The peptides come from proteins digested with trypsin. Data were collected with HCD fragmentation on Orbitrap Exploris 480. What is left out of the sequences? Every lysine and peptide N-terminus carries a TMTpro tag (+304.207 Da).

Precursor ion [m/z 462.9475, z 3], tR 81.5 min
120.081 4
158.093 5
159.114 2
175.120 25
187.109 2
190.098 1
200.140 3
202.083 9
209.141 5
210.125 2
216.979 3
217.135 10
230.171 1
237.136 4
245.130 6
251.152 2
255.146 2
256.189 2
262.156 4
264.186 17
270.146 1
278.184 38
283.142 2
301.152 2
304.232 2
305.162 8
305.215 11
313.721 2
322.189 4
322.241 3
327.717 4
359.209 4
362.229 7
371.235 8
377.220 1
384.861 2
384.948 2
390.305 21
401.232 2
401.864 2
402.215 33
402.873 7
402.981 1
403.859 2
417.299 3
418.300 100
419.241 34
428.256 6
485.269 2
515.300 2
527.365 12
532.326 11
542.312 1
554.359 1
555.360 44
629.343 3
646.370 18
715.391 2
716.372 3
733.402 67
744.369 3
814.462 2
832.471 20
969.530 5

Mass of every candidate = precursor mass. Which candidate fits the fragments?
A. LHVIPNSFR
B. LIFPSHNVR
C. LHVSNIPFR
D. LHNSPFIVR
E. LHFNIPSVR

C
Compare the matched b and y ions: 10 for A, 4 for B, 16 for C, 7 for D and 7 for E.

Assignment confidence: 0.99
Peak identities: 120.081 [immonium F]; 158.093 [y1-NH3]; 159.114 [VS-CO internal]; 175.120 [y1]; 187.109 [VS internal]; 202.083 [SN internal]; 209.141 [HV-CO internal]; 210.125 [y3²⁺]; 217.135 [PF-CO internal]; 237.136 [HV internal]; 245.130 [PF internal]; 278.184 [b2²⁺]; 283.142 [VSN-H2O internal]; 301.152 [VSN internal]; 305.162 [y2-NH3]; 305.215 [intact tag]; 322.189 [y2]; 327.717 [b3²⁺]; 362.229 [b4-H2O²⁺]; 371.235 [b4²⁺]; 390.305 [a1]; 401.232 [y3-H2O]; 402.215 [y3-NH3]; 418.300 [b1]; 419.241 [y3]; 428.256 [b5²⁺]; 485.269 [y8²⁺]; 515.300 [y4-NH3]; 527.365 [a2]; 532.326 [y4]; 555.360 [b2]; 629.343 [y5-NH3]; 646.370 [y5]; 715.391 [y6-H2O]; 716.372 [y6-NH3]; 733.402 [y6]; 814.462 [y7-H2O]; 832.471 [y7]; 969.530 [y8]